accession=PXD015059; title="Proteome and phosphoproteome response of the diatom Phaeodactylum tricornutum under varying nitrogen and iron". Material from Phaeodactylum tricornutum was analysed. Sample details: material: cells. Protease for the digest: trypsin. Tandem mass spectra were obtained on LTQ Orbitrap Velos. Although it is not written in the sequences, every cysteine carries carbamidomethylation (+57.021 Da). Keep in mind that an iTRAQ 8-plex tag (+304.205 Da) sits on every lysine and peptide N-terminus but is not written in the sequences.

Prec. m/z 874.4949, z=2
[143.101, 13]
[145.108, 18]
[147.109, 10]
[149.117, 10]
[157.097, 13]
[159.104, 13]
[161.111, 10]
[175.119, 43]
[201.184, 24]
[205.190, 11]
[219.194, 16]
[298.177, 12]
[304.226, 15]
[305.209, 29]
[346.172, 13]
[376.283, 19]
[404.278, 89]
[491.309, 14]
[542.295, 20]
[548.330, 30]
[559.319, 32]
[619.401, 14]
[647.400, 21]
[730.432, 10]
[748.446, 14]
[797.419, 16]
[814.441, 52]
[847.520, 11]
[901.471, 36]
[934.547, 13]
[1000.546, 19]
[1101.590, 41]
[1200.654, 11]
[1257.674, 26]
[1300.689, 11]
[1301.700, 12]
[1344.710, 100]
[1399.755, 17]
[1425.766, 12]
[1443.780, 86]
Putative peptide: VSGVTVSPGTPVTSR - firm, 99%
Modifications: only the fixed ones
Calculated monoisotopic mass: 1746.9783 Da
Protein's organism: Phaeodactylum tricornutum
Stretches of unproven order: P8-T10, P11-S14
Peak annotations: internal-GV 157.097, y1 175.119, internal-TPV 298.177, cleaved tag 305.209, y3-17 346.172, a1 376.283, b1 404.278, b2 491.309, y5-17 542.295, b3 548.330, y5 559.319, b4 647.400, b5-18 730.432, b5 748.446, y8-17 797.419, y8 814.441, b6 847.520, y9 901.471, b7 934.547, y10 1000.546, y11 1101.590, y12 1200.654, y13 1257.674, y14 1344.710